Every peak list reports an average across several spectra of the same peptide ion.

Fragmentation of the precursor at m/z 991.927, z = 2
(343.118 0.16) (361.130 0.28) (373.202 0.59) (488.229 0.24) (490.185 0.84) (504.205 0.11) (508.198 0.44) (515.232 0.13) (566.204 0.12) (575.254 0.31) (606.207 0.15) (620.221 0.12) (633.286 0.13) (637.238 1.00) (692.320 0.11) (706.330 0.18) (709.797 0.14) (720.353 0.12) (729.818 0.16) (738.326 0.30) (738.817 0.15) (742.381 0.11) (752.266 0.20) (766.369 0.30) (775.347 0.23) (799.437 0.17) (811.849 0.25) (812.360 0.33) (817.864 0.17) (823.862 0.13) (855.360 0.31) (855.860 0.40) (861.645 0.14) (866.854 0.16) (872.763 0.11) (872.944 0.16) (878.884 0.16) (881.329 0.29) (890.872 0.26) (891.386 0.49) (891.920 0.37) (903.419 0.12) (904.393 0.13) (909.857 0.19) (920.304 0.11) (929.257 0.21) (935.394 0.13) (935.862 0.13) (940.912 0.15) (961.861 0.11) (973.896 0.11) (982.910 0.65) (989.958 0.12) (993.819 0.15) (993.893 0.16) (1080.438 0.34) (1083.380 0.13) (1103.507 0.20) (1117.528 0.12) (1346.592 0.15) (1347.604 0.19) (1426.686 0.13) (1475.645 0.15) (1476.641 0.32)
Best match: DSASFEN[Deamidated]QLSQEASDPEK (0.95)
Molecular formula: C81H123N21O37 | Calculated monoisotopic mass: 1981.8389 Da | Intensity explained: 59% | Bonds covered: 12 of 17 | Stretches of unproven order: D1-S2, L9-S10, E12-A13, P16-K18
Peak identities:
ion	m/z
y3 +PEK	373.202
y4 +D	488.229
y5 +S	575.254
y7 +EA	775.347
y10 +LSQ	1103.507
y12 +N[Deamidated]Q	1346.592
y13 +E	1475.645
y13 2+	738.326
y14 2+ +F	811.849
y15 2+ +S	855.360
y16 2+ +A	890.872
b4	361.130
b5 +F	508.198
b6 +E	637.238
b7 +N[Deamidated]	752.266
b10 +QLS	1080.438
y13-NH3 2+	729.818
b4-H2O	343.118
b5-H2O	490.185
parent-H2O 2+	982.910
y13 2+ M+1	738.817
y14 2+ M+1	812.360
y15 2+ M+1	855.860
y16 2+ M+1	891.386
y12 M+1	1347.604

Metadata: The sample analysed here came from Zea mays. Precursors were fragmented using CID.